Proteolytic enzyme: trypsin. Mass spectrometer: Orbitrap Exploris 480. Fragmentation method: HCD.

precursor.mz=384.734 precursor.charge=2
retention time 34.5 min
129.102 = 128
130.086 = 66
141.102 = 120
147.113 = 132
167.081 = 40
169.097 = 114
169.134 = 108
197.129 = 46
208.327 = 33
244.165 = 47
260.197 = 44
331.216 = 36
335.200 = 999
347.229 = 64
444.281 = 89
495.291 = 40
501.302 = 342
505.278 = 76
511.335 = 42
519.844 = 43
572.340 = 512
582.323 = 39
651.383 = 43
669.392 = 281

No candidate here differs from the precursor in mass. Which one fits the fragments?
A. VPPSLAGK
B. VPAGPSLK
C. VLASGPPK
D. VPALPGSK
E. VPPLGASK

B, namely VPAGPSLK.

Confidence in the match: 0.99
Peak labels: 335.200 = y7²⁺ | 572.340 = y6 | 501.302 = y5 | 669.392 = y7 | 147.113 = y1 | 129.102 = y1-H2O | 141.102 = int PA-CO | 169.097 = int PA | 169.134 = a2 | 444.281 = y4 | 130.086 = y1-NH3 | 347.229 = y3 | 197.129 = b2 | 260.197 = y2 | 651.383 = y7-H2O